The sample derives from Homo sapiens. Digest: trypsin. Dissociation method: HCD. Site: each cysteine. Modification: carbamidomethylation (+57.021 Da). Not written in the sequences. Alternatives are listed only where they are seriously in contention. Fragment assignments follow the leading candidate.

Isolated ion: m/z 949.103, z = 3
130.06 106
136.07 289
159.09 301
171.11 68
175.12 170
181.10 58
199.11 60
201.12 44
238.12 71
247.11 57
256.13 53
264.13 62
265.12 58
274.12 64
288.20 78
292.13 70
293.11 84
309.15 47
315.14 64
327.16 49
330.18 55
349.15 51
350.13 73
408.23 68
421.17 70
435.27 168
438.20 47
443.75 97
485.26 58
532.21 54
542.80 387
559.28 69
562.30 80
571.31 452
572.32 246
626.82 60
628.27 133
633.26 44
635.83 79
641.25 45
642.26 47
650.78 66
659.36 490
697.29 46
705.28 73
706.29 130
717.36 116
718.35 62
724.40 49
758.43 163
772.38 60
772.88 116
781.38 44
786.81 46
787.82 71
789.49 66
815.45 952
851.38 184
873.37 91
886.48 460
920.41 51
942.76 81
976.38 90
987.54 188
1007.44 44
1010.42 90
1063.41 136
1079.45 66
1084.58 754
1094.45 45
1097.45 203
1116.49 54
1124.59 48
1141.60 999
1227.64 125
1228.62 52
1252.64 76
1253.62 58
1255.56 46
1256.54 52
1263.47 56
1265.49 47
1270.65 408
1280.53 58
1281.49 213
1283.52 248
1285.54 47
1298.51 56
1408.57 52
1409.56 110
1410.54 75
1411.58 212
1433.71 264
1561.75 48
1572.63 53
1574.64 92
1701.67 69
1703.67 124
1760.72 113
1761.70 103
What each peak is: 175.12 (y1) | 288.20 (y2) | 435.27 (y3) | 659.36 (y5) | 330.18 (y5++) | 758.43 (y6) | 815.45 (y7) | 408.23 (y7++) | 886.48 (y8) | 443.75 (y8++) | 987.54 (y9) | 1084.58 (y10) | 542.80 (y10++) | 1141.60 (y11) | 571.31 (y11++) | 1270.65 (y12) | 635.83 (y12++) | 1433.71 (y13) | 717.36 (y13++) | 1561.75 (y14) | 781.38 (y14++) | 201.12 (b2) | 559.28 (b5) | 851.38 (b7) | 1761.70 (b14) | 485.26 (y9-H2O++) | 1124.59 (y11-NH3) | 562.30 (y11-H2O++) | 1252.64 (y12-H2O) | 1253.62 (y12-NH3) | 626.82 (y12-H2O++) | 772.38 (y14-H2O++) | 171.11 (internal PT-CO) | 181.10 (internal PT-H2O) | 199.11 (internal PT) | 238.12 (internal GPT-H2O) | 256.13 (internal GPT) | 264.13 (internal QY-CO) | 265.12 (internal YE-CO) | 274.12 (internal SW) | 292.13 (internal QY) | 293.11 (internal YE) | 315.14 (internal WQ) | 327.16 (internal GPTA) | 350.13 (internal YEG) | 421.17 (internal QYE) | 136.07 (Imm-Y) | 159.09 (Imm-W)
Sequence: ISSDRYECSWQYEGPTAGVSHFLR
Certainty: 99%
Cleavages seen: 16 of 23